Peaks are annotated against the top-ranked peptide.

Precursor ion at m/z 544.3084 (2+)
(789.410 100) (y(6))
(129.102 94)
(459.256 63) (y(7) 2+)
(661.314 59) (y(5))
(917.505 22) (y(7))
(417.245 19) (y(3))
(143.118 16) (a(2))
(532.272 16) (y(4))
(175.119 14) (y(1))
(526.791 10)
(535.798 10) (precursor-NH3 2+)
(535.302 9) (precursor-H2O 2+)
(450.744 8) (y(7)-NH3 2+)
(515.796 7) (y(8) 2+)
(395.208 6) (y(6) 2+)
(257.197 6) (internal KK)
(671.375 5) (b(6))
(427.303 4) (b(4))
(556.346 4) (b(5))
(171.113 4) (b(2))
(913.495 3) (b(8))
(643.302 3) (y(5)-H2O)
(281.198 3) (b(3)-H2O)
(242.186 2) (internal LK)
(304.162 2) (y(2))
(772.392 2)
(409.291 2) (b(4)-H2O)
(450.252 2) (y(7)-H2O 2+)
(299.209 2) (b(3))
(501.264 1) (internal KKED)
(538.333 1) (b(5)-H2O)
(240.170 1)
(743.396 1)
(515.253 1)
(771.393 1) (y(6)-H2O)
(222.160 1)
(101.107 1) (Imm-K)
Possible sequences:
1. GLKKEDIER, probability 99%
Modifications: none; Calculated mass: 1086.6033 Da; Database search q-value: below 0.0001; Source protein: Elongation factor Tu (tuf, B2UQY9); Taxon: Akkermansia muciniphila; Stretches of unproven order: none

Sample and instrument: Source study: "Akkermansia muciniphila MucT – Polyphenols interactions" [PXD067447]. Source species: Akkermansia muciniphila ATCC BAA-835. Sample conditions: strain: MucT (ATCC BAA-835); material: cells; medium: basal medium; treatment: vehicle control; time: 21 h. Cleavage enzyme: trypsin. The peptide ions were fragmented by HCD; the mass spectrometer was Orbitrap Exploris 480.